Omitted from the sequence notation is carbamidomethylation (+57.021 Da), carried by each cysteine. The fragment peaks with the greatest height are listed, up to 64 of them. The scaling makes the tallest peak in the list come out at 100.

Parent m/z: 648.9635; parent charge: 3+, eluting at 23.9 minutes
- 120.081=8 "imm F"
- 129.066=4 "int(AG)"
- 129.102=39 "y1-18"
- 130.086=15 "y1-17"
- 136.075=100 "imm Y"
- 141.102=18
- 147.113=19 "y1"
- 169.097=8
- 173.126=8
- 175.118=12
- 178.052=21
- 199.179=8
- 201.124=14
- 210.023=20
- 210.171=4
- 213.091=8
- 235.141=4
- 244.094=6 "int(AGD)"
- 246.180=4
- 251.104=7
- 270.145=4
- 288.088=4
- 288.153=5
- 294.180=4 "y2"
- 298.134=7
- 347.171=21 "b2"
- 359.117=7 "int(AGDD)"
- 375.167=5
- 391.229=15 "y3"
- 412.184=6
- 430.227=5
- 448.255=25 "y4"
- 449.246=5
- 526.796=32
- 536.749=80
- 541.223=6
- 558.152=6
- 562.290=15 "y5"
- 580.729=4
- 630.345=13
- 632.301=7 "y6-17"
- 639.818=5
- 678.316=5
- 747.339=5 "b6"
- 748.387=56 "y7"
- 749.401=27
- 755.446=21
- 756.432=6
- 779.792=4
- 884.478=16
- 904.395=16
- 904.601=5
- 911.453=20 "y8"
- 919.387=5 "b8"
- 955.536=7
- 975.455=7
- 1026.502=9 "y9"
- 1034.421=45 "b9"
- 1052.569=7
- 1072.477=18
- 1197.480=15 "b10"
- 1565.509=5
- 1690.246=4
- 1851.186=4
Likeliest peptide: KW(diox)NTNAGDDYVSNGPFK, probability 90%
Chemical formula: C85H121N23O30
Calculated monoisotopic mass: 1943.8650 Da
Precursor error: +1.9 ppm
Intensity explained: 48%
Cleavages seen: 10 of 16
Protein: Oligopeptide-binding protein OppA (oppA, P24141)
Residues: 203-219
Protein's organism: Bacillus subtilis

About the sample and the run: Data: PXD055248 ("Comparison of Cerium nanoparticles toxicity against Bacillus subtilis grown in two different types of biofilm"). The sample derives from Bacillus subtilis. Sample details: strain: NCIB3610. Proteolysis: trypsin. Spectrometer: Q Exactive.